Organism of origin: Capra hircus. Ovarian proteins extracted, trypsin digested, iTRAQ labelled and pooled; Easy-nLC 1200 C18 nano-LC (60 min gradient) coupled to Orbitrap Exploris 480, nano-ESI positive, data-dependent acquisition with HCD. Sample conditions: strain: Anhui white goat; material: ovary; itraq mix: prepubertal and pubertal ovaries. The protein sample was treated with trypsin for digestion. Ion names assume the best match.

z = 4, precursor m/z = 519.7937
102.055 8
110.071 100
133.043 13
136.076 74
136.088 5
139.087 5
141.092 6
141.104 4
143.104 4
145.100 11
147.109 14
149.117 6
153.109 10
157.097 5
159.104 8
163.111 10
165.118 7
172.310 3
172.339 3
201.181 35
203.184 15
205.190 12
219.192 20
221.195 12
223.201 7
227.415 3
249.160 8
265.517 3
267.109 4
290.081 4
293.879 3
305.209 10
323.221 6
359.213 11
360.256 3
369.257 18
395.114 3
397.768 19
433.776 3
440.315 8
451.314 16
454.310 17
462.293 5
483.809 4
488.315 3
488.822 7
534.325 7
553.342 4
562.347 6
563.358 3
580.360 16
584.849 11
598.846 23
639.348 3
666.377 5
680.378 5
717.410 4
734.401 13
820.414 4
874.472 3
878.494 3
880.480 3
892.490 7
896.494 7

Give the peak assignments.
* 451.314 = y1 +K(itraq8)
* 580.360 = y2 +E
* 717.410 = y3 +H
* 359.213 = y3²⁺
* 880.480 = y4 +Y
* 369.257 = b1²⁺ +(itraq8)-K(itraq8)
* 397.768 = b2²⁺ +G
* 454.310 = b3²⁺ +I
* 534.325 = b4²⁺ +C(cam)
* 598.846 = b5²⁺ +E
* 680.378 = b6²⁺ +Y
* 562.347 = y2-H2O
* 267.109 = int. HE
* 290.081 = int. C(cam)E
* 102.055 = imm. E
* 110.071 = imm. H
* 133.043 = imm. C(cam)
* 136.076 = imm. Y
* 305.209 = cleaved tag

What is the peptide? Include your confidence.
(itraq8)-K(itraq8)GIC(cam)EYHEK(itraq8)
Confidence: confident